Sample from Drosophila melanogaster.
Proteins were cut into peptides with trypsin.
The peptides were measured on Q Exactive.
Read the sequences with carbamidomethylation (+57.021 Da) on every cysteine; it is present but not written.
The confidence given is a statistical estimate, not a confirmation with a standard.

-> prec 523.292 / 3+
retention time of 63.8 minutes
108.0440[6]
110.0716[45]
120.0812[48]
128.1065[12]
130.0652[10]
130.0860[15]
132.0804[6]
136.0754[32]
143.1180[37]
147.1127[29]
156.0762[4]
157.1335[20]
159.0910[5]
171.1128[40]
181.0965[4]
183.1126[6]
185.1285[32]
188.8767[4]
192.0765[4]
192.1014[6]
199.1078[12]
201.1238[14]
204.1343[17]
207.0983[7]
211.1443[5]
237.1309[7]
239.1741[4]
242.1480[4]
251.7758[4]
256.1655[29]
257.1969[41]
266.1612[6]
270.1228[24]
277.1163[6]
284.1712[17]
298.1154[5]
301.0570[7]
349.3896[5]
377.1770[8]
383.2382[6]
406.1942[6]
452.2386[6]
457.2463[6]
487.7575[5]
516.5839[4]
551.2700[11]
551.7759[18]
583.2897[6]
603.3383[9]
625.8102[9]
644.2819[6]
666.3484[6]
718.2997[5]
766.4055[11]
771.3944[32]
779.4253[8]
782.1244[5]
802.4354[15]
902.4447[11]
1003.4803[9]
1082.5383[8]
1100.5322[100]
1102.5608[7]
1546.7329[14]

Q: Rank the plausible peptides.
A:
  VALALPTMSSVDVHK - highly likely, 90%

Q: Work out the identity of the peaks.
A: 110.0716 = imm(H), 130.0860 = y1-NH3, 143.1180 = a2, 147.1127 = y1, 171.1128 = b2, 256.1655 = int ALA, 266.1612 = y2-H2O, 284.1712 = y2, 383.2382 = y3, 666.3484 = y6-H2O, 771.3944 = y7, 902.4447 = y8, 1003.4803 = y9, 1082.5383 = y10-H2O, 1100.5322 = y10